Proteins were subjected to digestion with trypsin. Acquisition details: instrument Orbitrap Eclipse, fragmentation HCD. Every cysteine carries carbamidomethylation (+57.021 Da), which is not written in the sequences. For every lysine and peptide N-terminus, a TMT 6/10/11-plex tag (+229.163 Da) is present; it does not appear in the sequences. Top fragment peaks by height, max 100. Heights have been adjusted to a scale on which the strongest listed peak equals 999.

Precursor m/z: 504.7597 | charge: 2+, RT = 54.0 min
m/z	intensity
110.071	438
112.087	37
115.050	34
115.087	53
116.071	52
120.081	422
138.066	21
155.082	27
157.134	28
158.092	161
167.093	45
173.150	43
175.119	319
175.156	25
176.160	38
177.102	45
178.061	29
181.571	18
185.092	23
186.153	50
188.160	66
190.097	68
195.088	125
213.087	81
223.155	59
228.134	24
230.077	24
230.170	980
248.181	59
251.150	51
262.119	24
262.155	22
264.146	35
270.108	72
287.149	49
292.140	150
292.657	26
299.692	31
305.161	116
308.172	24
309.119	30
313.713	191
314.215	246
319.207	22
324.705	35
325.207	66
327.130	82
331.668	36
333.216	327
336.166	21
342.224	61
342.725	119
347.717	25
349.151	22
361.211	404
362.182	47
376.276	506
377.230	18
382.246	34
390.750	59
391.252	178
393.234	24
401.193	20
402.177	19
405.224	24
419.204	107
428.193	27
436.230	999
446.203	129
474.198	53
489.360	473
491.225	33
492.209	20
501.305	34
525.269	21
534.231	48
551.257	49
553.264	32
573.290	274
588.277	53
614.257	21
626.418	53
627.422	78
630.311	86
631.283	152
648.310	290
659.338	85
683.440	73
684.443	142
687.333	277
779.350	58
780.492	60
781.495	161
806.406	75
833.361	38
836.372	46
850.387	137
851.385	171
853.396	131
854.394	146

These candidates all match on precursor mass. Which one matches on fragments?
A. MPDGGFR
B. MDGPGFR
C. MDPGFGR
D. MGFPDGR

A

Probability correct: 99%
Ions assigned: 112.087 [imm R-NH3]; 120.081 [imm F]; 158.092 [y1-NH3]; 175.119 [y1]; 230.077 [int(DGG)]; 230.170 [whole tag]; 262.119 [int(GGF)]; 270.108 [int(PDG)]; 305.161 [y2-NH3]; 327.130 [int(PDGG)]; 333.216 [a1]; 361.211 [b1]; 362.182 [y3-NH3]; 419.204 [y4-NH3]; 436.230 [y4]; 474.198 [int(PDGGF)]; 534.231 [y5-NH3]; 551.257 [y5]; 573.290 [b3]; 630.311 [b4]; 631.283 [y6-NH3]; 648.310 [y6]; 659.338 [a5]; 687.333 [b5]